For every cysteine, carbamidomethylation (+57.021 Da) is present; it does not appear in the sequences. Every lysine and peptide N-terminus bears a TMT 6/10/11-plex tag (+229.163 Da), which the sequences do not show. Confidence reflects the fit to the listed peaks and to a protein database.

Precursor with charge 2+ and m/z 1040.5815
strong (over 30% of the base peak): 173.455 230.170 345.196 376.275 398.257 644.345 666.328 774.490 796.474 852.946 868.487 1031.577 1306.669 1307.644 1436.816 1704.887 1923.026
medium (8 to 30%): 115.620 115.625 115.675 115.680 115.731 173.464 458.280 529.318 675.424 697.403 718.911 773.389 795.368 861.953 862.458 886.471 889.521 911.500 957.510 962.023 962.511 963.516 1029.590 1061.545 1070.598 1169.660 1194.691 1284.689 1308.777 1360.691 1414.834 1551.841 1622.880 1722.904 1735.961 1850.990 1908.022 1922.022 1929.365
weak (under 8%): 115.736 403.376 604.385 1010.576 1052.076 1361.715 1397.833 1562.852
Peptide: DLADELALVDVALDK and a sodium ion in place of a proton (+21.982 Da), position not fixed by the fragments (0.90)
Protein match: L-lactate dehydrogenase C chain (LDHC, P07864); Protein positions: 43-57; Organism: Homo sapiens
What each peak is: 376.275 is y1; 604.385 is y3; 675.424 is y4; 774.490 is y5; 911.500 is y6; 1010.576 is y7; 1194.691 is y9; 1436.816 is y11; 718.911 is y11(2+); 1551.841 is y12; 1622.880 is y13; 1735.961 is y14; 868.487 is y14(2+); 345.196 is b1; 458.280 is b2; 529.318 is b3; 644.345 is b4; 773.389 is b5; 886.471 is b6; 957.510 is b7; 1070.598 is b8; 1169.660 is b9; 1306.669 is b10; 1704.887 is b14; 1031.577 is precursor-18(2+); 230.170 is tag ion

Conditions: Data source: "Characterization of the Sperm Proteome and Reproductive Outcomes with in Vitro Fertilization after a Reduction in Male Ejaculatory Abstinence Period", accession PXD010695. Taxon: Homo sapiens. Sample conditions: material: sperm from semen; clinical group: normal. Peptides were produced with trypsin as the protease. Instrument: Orbitrap Fusion; fragmentation: HCD.